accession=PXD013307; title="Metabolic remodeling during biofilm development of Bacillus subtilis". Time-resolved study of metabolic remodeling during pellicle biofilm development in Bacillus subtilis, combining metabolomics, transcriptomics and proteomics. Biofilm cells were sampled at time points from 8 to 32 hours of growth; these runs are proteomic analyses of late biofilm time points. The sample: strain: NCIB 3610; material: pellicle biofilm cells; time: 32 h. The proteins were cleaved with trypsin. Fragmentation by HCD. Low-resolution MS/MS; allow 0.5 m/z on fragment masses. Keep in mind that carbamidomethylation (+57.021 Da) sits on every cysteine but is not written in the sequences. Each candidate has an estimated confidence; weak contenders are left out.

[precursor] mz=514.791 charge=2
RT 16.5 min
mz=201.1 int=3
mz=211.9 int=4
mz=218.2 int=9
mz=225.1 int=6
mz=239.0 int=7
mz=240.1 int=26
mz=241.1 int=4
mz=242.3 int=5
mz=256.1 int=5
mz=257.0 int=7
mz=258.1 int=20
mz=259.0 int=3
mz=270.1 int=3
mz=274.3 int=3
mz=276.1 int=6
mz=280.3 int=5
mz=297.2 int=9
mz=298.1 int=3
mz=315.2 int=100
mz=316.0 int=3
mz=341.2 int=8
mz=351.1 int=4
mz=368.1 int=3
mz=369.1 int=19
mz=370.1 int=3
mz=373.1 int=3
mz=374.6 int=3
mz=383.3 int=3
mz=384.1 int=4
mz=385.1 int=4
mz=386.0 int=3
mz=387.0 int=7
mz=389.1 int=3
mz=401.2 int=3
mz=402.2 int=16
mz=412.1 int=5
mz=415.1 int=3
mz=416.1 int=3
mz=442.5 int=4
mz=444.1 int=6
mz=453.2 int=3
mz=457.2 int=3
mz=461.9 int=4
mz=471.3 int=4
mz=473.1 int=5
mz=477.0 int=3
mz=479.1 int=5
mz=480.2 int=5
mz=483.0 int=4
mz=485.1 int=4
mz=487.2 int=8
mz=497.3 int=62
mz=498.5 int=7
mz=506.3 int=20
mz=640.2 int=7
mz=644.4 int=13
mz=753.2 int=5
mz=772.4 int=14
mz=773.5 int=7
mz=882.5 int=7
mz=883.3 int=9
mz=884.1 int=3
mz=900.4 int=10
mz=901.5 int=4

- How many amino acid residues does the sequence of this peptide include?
  Number of residues: 10.

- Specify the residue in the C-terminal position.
  K, lysine.

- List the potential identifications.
  KQGAPSAIEK, probability 0.99

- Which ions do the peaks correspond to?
  239.0 (b2-18) | 240.1 (b2-17) | 258.1 (y2-18) | 276.1 (y2) | 297.2 (b3-17) | 368.1 (b4-17) | 385.1 (b4) | 644.4 (y6) | 772.4 (y8) | 773.5 (y8 isotope) | 900.4 (y9) | 901.5 (y9 isotope)

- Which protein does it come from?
  Uncharacterized protein YbxB (ybxB, P37872), residues 167 to 176.

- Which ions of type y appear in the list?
  y2, y6, y8 and y9.

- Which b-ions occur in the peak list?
  b4.

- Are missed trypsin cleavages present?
  1: after K1.